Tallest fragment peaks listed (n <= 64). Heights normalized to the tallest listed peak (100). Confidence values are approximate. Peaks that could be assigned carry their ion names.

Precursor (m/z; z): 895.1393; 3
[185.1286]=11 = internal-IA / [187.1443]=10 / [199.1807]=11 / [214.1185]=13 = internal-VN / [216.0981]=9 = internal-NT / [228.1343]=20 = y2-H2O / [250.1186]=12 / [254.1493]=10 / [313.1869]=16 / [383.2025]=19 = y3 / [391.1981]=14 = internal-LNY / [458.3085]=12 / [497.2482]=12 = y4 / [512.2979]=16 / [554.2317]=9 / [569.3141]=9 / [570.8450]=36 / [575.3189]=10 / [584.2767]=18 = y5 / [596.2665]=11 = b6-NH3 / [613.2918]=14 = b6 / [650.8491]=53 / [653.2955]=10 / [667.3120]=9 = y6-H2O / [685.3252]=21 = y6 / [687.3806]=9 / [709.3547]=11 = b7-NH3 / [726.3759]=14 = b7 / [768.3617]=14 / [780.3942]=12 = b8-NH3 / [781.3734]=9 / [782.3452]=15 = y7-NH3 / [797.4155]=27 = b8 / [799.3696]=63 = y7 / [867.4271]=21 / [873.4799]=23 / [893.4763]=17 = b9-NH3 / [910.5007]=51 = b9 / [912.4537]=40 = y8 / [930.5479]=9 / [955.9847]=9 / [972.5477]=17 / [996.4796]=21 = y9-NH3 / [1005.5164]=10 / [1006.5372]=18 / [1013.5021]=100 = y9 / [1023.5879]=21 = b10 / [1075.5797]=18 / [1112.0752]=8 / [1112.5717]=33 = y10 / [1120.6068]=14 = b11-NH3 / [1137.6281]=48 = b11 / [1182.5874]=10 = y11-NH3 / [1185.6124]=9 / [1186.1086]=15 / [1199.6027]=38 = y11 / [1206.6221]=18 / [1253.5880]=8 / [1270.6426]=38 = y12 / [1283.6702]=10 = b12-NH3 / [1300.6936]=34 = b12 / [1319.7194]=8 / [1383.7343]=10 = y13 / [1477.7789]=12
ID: LGVNNDIALLNYLASVTINTSNHVQ
Reliability: confident, 99%
Theoretical neutral mass: 2682.3977 Da | Share of listed intensity explained: 64% | Cleavages seen: 17 of 24 | Observed mass: 2682.396 Da

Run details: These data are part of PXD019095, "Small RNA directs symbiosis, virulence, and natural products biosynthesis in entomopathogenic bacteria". Sample source (organism): Photorhabdus laumondii. The sample was digested using trypsin. The mass spectrometer used for acquisition was Q Exactive.